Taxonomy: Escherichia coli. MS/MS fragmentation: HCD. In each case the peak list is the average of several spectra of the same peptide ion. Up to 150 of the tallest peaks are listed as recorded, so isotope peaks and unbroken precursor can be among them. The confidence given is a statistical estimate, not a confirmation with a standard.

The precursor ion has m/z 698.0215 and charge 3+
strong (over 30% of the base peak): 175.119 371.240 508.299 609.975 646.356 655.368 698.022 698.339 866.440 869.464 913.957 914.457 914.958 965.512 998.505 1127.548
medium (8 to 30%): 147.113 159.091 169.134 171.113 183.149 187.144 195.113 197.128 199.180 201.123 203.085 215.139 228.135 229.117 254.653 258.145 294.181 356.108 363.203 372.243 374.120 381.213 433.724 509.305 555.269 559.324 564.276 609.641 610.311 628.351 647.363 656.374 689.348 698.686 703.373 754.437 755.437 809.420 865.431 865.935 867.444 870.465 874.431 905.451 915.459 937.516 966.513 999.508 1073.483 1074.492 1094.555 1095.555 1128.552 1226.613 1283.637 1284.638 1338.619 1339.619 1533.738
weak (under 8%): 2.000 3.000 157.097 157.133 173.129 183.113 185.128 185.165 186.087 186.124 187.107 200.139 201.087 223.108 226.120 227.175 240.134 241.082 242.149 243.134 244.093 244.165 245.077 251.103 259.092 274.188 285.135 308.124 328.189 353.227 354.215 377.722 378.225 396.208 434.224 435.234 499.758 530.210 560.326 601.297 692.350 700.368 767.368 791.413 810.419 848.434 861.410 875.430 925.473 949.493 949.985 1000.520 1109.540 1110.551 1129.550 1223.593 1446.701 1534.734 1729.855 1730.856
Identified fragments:
| m/z | ion |
|---|---|
| 157.097 | internal-GV |
| 169.134 | internal-PV-CO |
| 175.119 | y1 |
| 186.124 | y3 2+ |
| 187.107 | internal-VS |
| 195.113 | b2 |
| 197.128 | internal-PV |
| 201.123 | internal-VE-CO |
| 223.108 | internal-SY-CO |
| 229.117 | internal-VE |
| 241.082 | internal-EE-H2O |
| 245.077 | internal-ED |
| 251.103 | internal-SY |
| 254.653 | y4 2+ |
| 259.092 | internal-EE |
| 274.188 | y2 |
| 285.135 | internal-FH |
| 294.181 | internal-PPV |
| 308.124 | internal-SYG |
| 328.189 | y5 2+ |
| 353.227 | y3-H2O |
| 354.215 | y3-NH3 |
| 356.108 | internal-EED-H2O |
| 363.203 | b4 |
| 371.240 | y3 |
| 372.243 | y3 isotope |
| 374.120 | internal-EED |
| 377.722 | y6 2+ |
| 378.225 | y6 2+ isotope |
| 381.213 | internal-PPVS |
| 435.234 | y7 2+ |
| 499.758 | y8 2+ |
| 508.299 | y4 |
| 509.305 | y4 isotope |
| 555.269 | y9-H2O 2+ |
| 559.324 | b6 |
| 560.326 | b6 isotope |
| 564.276 | y9 2+ |
| 601.297 | internal-PPVSYG |
| 609.641 | y16 3+ |
| 609.975 | y16 3+ isotope |
| 610.311 | y16 3+ 2nd isotope |
| 628.351 | b7-H2O |
| 646.356 | b7 |
| 647.363 | b7 isotope |
| 655.368 | y5 |
| 656.374 | y5 isotope |
| 692.350 | p-NH3 3+ |
| 698.022 | p 3+ |
| 754.437 | y6 |
| 755.437 | y6 isotope |
| 767.368 | y13 2+ |
| 791.413 | b8-H2O |
| 809.420 | b8 |
| 810.419 | b8 isotope |
| 848.434 | b9-H2O |
| 861.410 | b16 2+ |
| 865.431 | y15 2+ |
| 865.935 | y15 2+ isotope |
| 866.440 | b9 |
| 867.444 | b9 isotope |
| 869.464 | y7 |
| 870.465 | y7 isotope |
| 905.451 | y16-NH3 2+ |
| 913.957 | y16 2+ |
| 914.457 | y16 2+ isotope |
| 914.958 | y16 2+ 2nd isotope |
| 915.459 | y16 2+ 3rd isotope |
| 937.516 | a10 |
| 965.512 | b10 |
| 966.513 | b10 isotope |
| 998.505 | y8 |
| 999.508 | y8 isotope |
| 1000.520 | y8 2nd isotope |
| 1094.555 | b11 |
| 1095.555 | b11 isotope |
| 1109.540 | y9-H2O |
| 1110.551 | y9-H2O isotope |
| 1127.548 | y9 |
| 1128.552 | y9 isotope |
| 1129.550 | y9 2nd isotope |
| 1223.593 | b12 |
| 1226.613 | y10 |
| 1283.637 | y11 |
| 1284.638 | y11 isotope |
| 1338.619 | b13 |
| 1339.619 | b13 isotope |
| 1446.701 | y12 |
| 1533.738 | y13 |
| 1534.734 | y13 isotope |
| 1729.855 | y15 |
| 1730.856 | y15 isotope |
Rank 1: PPAPPVSYGVEEDVFHPVR, probability 99%
Modifications: none | Formula: C97H142N24O28 | Calculated mass: 2091.0425 Da | Cleavages seen: 16 of 18 | Order not shown by the fragments: P5-V6